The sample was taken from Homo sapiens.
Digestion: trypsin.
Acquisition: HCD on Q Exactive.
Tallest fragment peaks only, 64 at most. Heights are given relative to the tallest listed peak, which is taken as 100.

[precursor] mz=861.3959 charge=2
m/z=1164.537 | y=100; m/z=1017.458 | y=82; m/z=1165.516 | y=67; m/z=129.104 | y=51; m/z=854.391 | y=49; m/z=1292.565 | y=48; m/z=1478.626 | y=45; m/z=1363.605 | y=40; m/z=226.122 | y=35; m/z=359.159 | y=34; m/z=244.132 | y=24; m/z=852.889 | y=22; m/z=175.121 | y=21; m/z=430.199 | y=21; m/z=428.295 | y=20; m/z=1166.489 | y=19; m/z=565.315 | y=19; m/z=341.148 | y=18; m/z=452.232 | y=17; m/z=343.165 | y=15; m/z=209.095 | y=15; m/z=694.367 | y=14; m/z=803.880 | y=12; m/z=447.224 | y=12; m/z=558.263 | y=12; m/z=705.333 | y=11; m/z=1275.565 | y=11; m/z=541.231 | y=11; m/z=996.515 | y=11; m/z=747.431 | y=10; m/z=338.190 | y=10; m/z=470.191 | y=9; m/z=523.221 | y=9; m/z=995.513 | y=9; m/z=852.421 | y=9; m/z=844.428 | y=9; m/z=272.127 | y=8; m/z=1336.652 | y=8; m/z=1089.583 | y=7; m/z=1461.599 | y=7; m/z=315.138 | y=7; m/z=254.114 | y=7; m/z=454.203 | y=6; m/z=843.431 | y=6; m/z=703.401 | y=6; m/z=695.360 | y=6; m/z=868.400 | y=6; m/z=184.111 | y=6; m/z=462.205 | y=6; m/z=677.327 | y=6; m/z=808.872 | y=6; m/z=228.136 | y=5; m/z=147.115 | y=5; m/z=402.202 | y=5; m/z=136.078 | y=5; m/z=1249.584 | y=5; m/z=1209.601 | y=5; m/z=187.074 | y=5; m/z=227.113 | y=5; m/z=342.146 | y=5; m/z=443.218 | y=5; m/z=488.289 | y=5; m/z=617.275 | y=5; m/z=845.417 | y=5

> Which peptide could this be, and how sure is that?
- DKDAQFYC(+57.02)ELNYR, probability 0.99

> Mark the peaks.
136.078 is immonium Y, 175.121 is y_1, 187.074 is internal DA, 226.122 is b_2-H2O, 228.136 is internal LN, 244.132 is b_2, 338.190 is y_2, 341.148 is b_3-H2O, 359.159 is b_3, 402.202 is a_4, 430.199 is b_4, 452.232 is y_3, 462.205 is internal DAQF, 541.231 is b_5-NH3, 558.263 is b_5, 565.315 is y_4, 677.327 is y_5-NH3, 694.367 is y_5, 705.333 is b_6, 803.880 is y_12 2+, 852.889 is p-NH3 2+, 854.391 is y_6, 868.400 is b_7, 1017.458 is y_7, 1164.537 is y_8, 1275.565 is y_9-NH3, 1363.605 is y_10

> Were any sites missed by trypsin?
1, located after K2.

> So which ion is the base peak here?
m/z 1164.537 corresponds to y_8, i.e. the last 8 residues (FYCELNYR), charge 1+.